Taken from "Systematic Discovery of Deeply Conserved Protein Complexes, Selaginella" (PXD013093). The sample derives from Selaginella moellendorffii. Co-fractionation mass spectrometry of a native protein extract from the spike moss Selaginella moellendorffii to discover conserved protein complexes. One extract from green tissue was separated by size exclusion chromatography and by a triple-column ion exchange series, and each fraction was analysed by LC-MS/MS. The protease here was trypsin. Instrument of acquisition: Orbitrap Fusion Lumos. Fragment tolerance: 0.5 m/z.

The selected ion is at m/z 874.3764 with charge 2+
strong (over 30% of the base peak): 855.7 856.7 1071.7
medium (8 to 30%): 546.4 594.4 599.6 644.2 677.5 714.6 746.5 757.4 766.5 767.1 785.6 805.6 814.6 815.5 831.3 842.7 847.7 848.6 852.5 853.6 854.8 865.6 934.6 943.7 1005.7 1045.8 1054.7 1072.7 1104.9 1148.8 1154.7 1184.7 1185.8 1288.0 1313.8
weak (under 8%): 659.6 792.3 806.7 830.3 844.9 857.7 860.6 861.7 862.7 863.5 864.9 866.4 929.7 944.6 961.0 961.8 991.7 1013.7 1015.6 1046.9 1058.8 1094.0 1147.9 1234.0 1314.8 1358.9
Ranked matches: {"SEFAEIQEGYNDW[Dioxidation]K": "85%"}
Elemental formula: C77H106N18O29 | Calculated monoisotopic mass: 1746.7373 Da | Error: +0.5 ppm | Cleavages seen: 9 of 13 | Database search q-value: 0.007 | Neutral mass: 1746.738 Da | Order taken from the database: F3-A4, N11-K14
Peak identities:
1071.7 → y8
814.6 → y6
1184.7 → y9
943.7 → y7
677.5 → b6
1072.7 → y8 M+1
1313.8 → y10
934.6 → b8
865.6 → p-H2O++
766.5 → y12++
594.4 → y4
1154.7 → b10
805.6 → b7
757.4 → y5
831.3 → y13++
815.5 → y6 M+1
1185.8 → y9 M+1
546.4 → b5-H2O
659.6 → b6-H2O
944.6 → y7 M+1
991.7 → b9
1314.8 → y10 M+1